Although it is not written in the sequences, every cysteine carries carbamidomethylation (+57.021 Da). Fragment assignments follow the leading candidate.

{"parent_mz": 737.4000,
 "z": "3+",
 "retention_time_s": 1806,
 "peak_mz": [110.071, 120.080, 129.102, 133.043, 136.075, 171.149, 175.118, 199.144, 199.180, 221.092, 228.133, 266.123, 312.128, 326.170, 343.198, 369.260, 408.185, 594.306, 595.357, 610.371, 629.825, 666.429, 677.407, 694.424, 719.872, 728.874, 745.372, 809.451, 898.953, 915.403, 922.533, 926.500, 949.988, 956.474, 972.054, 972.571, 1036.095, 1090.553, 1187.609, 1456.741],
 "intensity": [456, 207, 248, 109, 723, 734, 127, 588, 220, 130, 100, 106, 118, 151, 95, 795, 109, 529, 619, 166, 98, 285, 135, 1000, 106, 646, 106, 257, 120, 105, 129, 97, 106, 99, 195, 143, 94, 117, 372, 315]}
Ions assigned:
* 110.07 = Imm-H
* 171.15 = a2
* 199.14 = b2
* 326.17 = y5-NH3^2
* 594.31 = y10^2
* 629.83 = y11^2
* 719.87 = y13-H2O^2
* 728.87 = y13^2
* 949.99 = y18^2
* 1090.55 = y9
* 1187.61 = y10
* 1456.74 = y13
Proposed peptides:
  VVLNGGTIPTAPPSHTGRHLW - 90%
PTMs: none | Molecular formula: C100H156N30O27 | Calculated monoisotopic mass: 2209.1756 Da | Precursor error: +1.2 ppm | Backbone bonds with an ion: 6 of 20 | Protein match: G-protein coupled receptor family C group 5 member B (GPRC5B, Q9NZH0) | Precursor neutral mass: 2209.178 Da

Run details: Species: Homo sapiens. Sample conditions: material: urine; clinical group: healthy; extract: protein fraction (ultrafiltration retentate, digested); fraction: fraction 7-9; method: LC-MS/MS, Q Exactive. Which fragmentation method? HCD.